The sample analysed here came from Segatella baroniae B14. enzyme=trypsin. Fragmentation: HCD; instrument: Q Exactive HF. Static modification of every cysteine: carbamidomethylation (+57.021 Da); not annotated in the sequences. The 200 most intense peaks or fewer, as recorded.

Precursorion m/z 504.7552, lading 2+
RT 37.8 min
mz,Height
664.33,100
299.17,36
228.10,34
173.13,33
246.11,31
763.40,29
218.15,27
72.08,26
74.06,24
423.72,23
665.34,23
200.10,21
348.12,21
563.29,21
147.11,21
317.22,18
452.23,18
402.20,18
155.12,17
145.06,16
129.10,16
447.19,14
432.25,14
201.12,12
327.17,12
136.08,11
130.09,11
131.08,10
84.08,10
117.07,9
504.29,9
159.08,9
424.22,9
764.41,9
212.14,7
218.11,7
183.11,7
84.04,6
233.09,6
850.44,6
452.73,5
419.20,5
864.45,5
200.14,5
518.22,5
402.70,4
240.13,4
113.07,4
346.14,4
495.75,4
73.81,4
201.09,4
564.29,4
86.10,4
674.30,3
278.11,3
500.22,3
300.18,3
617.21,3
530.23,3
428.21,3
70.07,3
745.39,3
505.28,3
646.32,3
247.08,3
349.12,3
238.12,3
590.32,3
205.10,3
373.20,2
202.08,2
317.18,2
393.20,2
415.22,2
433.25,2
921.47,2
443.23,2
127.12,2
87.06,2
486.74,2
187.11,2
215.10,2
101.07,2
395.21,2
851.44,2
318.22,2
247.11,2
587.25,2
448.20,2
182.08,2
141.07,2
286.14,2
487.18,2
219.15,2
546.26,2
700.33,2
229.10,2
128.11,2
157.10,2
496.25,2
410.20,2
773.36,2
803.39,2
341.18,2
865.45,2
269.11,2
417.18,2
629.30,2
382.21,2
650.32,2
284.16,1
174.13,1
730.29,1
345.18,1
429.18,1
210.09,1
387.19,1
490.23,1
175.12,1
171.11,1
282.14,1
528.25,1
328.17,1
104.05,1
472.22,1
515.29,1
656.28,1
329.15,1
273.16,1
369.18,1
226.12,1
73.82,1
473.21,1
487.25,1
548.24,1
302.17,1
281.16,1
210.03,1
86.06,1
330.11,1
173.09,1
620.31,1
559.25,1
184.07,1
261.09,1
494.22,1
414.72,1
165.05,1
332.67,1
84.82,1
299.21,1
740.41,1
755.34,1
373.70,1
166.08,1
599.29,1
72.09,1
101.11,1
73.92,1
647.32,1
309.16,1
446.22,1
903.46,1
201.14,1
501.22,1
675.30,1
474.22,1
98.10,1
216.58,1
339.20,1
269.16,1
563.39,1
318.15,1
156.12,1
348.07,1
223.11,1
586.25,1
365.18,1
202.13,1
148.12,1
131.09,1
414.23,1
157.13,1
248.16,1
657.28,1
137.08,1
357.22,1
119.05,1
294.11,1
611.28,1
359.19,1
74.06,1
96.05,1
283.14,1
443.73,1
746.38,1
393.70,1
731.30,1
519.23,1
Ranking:
1. SASLRPQSY, probability 0.95
Modified residues: none
Formula: C43H69N13O15
Explained intensity: 21%
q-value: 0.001
Source protein: Uncharacterized protein (PBR_1497, D8DTR3)
Position in protein: 631-639
Species: Segatella baroniae
Measured neutral mass: 1007.496 Da
Stretches of unproven order: P6-Q7
Identified fragments: 182.08 is y1, 269.11 is y2, 494.22 is y4, 650.32 is y5, 763.40 is y6, 382.21 is y6^2, 850.44 is y7, 921.47 is y8, 159.08 is b2, 246.11 is b3, 359.19 is b4, 515.29 is b5, 740.41 is b7, 414.23 is b8^2, 745.39 is y6-H2O, 746.38 is y6-NH3, 373.20 is y6-H2O^2, 903.46 is y8-H2O, 452.23 is y8-H2O^2, 141.07 is b2-H2O, 228.10 is b3-H2O, 341.18 is b4-H2O, 131.08 is a2, 218.11 is a3, 495.75 is parent-H2O^2, 357.22 is int(SLR), 70.07 is immonium P, 84.04 is immonium Q-NH3, 86.10 is immonium L/I, 101.07 is immonium Q, 136.08 is immonium Y, 137.08 is immonium Y iso1, 229.10 is b3-H2O iso1, 373.70 is y6-H2O^2 iso1, 452.73 is y8-H2O^2 iso1, 496.25 is parent-H2O^2 iso1, 764.41 is y6 iso1, 851.44 is y7 iso1